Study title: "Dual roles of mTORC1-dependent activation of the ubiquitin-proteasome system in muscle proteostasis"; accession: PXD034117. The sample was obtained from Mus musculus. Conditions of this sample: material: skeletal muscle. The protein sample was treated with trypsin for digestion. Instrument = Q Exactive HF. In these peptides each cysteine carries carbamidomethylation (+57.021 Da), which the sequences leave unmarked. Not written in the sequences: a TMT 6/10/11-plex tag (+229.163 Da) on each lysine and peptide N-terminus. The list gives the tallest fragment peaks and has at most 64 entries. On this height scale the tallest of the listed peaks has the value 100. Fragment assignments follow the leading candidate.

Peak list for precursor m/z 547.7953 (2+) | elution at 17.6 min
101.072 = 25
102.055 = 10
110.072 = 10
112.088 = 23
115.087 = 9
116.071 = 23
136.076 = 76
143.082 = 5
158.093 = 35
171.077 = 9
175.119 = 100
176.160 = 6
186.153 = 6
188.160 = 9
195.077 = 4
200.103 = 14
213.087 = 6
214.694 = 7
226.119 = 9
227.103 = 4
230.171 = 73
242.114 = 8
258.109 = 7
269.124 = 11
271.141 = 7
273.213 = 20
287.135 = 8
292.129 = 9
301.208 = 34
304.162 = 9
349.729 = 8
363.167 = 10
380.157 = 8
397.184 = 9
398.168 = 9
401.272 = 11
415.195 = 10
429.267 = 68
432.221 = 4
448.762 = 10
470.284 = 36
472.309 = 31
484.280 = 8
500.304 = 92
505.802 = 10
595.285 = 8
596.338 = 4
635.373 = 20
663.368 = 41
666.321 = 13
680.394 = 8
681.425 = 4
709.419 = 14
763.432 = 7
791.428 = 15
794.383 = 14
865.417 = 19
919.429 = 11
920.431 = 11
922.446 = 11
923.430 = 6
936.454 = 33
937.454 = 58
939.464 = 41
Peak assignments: y1 175.119, y2 304.162, y3 432.221, y4 595.285, y5 666.321, y6 794.383, b1 301.208, b2 429.267, b3 500.304, b4 663.368, b5 791.428, y1-NH3 158.093, y2-NH3 287.135, y3-NH3 415.195, a1 273.213, a2 401.272, a3 472.309, a4 635.373, a5 763.432, int QA 200.103, int QE 258.109, int YQ 292.129, int QAY 363.167, immonium Q 101.072, immonium E 102.055, immonium R-NH3 112.088, immonium Y 136.076, intact tag 230.171
Possible sequences: {"AQAYQER": 0.99}
Modified residues: only the fixed ones | Elemental formula: C44[13C]4H76N13[15N]O15 | Theoretical neutral mass: 1093.5719 Da | Precursor mass error: +3.8 ppm | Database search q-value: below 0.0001 | Protein match: Obscurin (Obscn, A2AAJ9) | Organism: Mus musculus | Observed mass: 1093.576 Da | Order not shown by the fragments: none